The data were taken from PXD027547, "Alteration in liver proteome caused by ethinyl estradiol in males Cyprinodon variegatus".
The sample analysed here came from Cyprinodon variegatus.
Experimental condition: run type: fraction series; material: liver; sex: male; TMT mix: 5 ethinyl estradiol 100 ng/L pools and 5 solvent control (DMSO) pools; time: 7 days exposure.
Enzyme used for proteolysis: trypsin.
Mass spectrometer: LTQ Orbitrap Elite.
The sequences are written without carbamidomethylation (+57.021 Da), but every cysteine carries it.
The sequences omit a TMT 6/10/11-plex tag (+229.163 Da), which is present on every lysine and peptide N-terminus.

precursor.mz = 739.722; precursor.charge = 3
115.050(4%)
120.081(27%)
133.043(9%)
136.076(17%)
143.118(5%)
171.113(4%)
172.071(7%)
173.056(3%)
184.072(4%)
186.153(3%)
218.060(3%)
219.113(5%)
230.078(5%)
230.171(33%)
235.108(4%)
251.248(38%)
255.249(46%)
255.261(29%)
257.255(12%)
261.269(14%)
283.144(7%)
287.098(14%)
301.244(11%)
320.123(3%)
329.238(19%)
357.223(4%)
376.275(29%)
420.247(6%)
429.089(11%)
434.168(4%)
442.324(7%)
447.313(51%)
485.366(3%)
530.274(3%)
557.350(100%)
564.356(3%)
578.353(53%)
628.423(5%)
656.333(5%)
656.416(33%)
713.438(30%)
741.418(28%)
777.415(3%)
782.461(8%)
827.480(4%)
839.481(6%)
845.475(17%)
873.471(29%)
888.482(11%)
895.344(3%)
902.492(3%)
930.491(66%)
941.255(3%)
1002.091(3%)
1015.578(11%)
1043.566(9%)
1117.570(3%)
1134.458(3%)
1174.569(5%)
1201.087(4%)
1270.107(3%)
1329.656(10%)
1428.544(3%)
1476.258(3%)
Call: VLDVGCGIGGGDFYMAK
Confidence: 0.99
Other contenders: none in contention
PTMs: only the fixed ones | Theoretical neutral mass: 2216.1375 Da | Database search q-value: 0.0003 | Precursor neutral mass: 2216.144 Da | Order not shown by the fragments: G9-D12
Ion assignments: 115.05: int GG; 120.08: Imm-F; 133.04: Imm-C(cam); 136.08: Imm-Y; 143.12: int GI-28; 171.11: int GI; 172.07: int GGG; 173.06: int GD; 218.06: int GC; 230.08: int GGD; 230.17: tag ion; 287.10: int GGGD; 301.24: a1; 320.12: int GDF; 329.24: b1; 376.28: y1; 442.32: b2; 447.31: y2; 557.35: b3; 578.35: y3; 628.42: a4; 656.42: b4; 713.44: b5; 741.42: y4; 845.48: a6; 873.47: b6; 888.48: y5; 902.49: a7; 930.49: b7; 1015.58: a8; 1043.57: b8; 1174.57: y9; 1329.66: b12